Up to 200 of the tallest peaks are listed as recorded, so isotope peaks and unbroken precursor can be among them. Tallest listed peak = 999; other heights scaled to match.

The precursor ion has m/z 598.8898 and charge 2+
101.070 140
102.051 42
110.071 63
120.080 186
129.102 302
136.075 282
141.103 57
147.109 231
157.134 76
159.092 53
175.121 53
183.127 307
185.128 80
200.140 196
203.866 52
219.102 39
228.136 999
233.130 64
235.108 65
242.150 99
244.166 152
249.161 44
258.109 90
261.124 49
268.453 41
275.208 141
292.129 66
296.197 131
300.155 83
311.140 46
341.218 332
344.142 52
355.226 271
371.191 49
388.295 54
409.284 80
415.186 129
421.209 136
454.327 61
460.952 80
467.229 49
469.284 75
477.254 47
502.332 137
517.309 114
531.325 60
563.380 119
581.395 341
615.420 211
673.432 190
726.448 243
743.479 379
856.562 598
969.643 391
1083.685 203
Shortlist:
1. LNLLQLNIKK (prob. 0.99)
PTMs: none | Chemical formula: C55H101N15O14 | Calculated monoisotopic mass: 1195.7652 Da | Explained intensity: 51% | Backbone bonds with an ion: 8 of 9 | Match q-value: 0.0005 | Precursor neutral mass: 1195.765 Da | Residues whose order the peaks leave open: none
Matched peaks:
| m/z | ion |
|---|---|
| 275.21 | y2 |
| 388.30 | y3 |
| 502.33 | y4 |
| 615.42 | y5 |
| 743.48 | y6 |
| 856.56 | y7 |
| 969.64 | y8 |
| 1083.69 | y9 |
| 228.14 | b2 |
| 341.22 | b3 |
| 129.10 | y1-H2O |
| 726.45 | y6-NH3 |
| 200.14 | a2 |
| 242.15 | int LQ |
| 101.07 | imm Q |

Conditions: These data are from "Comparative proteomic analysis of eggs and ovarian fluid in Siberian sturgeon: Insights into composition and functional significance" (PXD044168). Sample origin: Acipenser baerii. Enzyme: trypsin. Instrument: Orbitrap Exploris 480.